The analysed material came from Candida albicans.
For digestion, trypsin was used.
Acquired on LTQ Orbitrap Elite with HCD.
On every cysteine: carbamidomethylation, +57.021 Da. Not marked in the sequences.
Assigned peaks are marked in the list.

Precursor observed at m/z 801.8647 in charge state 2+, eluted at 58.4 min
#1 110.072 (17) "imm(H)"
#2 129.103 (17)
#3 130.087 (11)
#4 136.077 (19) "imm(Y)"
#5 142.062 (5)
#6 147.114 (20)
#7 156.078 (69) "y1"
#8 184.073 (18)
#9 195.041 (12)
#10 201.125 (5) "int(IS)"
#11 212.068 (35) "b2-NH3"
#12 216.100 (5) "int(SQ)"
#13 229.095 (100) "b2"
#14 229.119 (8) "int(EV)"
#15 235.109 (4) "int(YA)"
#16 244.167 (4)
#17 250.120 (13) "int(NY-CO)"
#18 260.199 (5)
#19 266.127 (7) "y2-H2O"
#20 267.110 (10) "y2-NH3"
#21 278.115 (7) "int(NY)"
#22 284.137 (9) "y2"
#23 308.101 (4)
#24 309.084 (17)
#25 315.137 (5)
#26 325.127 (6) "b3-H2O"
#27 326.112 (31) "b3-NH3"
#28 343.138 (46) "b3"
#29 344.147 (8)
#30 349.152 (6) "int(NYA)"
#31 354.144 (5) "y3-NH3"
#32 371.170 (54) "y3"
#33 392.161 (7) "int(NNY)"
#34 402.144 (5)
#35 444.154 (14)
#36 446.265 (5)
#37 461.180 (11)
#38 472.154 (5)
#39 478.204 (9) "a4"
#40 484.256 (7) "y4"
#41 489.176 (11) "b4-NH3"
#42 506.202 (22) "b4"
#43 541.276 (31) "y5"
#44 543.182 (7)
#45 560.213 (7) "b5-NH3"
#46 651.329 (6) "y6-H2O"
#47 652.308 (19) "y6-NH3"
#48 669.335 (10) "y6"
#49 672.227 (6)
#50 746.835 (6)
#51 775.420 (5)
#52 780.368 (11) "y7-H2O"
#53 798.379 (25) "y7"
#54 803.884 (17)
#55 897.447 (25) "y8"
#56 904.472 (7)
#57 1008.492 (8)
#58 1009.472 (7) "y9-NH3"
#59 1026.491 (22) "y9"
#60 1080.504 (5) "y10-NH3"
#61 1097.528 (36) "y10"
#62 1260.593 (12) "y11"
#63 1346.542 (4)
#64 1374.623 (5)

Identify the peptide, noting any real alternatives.
1. NNNYAEVEQGISQH [99%]

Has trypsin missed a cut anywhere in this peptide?
No site was missed.

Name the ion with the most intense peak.
The peak at m/z 229.095 belongs to b2, i.e. the first 2 residues (NN), charge 1+.